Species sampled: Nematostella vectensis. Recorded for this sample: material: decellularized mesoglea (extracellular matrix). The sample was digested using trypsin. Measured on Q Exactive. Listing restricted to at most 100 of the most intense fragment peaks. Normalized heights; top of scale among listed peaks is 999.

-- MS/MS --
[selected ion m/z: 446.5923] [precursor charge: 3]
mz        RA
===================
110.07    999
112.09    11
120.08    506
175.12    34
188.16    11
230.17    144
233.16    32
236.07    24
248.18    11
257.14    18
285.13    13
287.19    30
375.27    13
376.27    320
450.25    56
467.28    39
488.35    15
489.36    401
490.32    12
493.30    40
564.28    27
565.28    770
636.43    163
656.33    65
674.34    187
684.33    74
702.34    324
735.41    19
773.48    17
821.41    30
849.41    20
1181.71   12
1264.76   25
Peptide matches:
1) (tmt)-GYDHFLK(tmt): almost certain, 99%
Molecular formula: C58[13C]8H98N12[15N]2O15
Calculated mass: 1336.7545 Da
Explained intensity: 91%
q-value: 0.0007
From protein: Uncharacterized protein (NEMVEDRAFT_v1g246058, A7SLN3)
Position in protein: 242-248
Species: Nematostella vectensis
Order not fixed by the main ion series: none
Matched peaks: 376.27 is y1, 489.36 is y2, 636.43 is y3, 773.48 is y4, 287.19 is b1, 450.25 is b2, 565.28 is b3, 702.34 is b4, 849.41 is b5, 684.33 is b4-H2O, 674.34 is a4, 821.41 is a5, 257.14 is internal HF-CO, 285.13 is internal HF, 110.07 is imm H, 120.08 is imm F, 230.17 is tag ion